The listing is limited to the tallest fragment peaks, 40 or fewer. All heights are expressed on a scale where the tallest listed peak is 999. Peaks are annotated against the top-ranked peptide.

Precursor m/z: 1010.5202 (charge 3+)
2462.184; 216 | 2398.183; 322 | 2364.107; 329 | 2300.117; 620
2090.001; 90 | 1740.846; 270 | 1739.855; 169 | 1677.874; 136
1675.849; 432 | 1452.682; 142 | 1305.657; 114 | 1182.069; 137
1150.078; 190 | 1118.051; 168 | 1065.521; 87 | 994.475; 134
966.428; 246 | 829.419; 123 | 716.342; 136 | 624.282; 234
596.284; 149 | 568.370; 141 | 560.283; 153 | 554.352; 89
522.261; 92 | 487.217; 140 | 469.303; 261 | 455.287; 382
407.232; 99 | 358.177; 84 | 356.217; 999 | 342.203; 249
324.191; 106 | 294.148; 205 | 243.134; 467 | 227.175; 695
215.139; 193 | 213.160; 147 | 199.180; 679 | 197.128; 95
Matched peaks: 197.128 int(VP); 199.180 a2; 213.160 int(LV); 215.139 int(TI); 227.175 b2; 243.134 int(LE); 294.148 y2; 324.191 int(ELV-H2O); 342.203 int(ELV); 356.217 b3; 358.177 int(PLM(ox)); 407.232 y3; 455.287 int(LELV); 469.303 b4; 522.261 y4; 568.370 b5; 624.282 int(PLM(ox)EH); 716.342 y6-CH4SO; 994.475 y8; 1065.521 y9; 1182.069 y20 2+; 1675.849 y15-CH4SO; 1739.855 y15; 1740.846 y15 isotope; 2398.183 y21-CH4SO; 2462.184 y21
Sequence: ILELVVPLM(ox)EHPSETFLATIEEDLM(ox)K
Probability: 0.90
Modified residues: oxidation on M9 and oxidation on M25
Molecular formula: C136H221N29O44S2
Share of listed intensity explained: 72%
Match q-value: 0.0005
Protein match: Nipped-B-like protein (NIPBL, Q6KC79)
Location: 2050-2075
Taxon: Homo sapiens
Observed mass: 3028.539 Da
Order not shown by the fragments: P7-H11, P12-L17, T19-E22, M25-K26

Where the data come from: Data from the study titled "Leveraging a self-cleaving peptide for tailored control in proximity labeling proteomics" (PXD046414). Source organism: Homo sapiens. Recorded for this sample: material: cells; extract: streptavidin pull-down of biotinylated proteins. Digestion was done with trypsin. Spectra were acquired on Q Exactive HF. Fragment peaks have been charge-reduced to 1+ wherever their charge could be determined.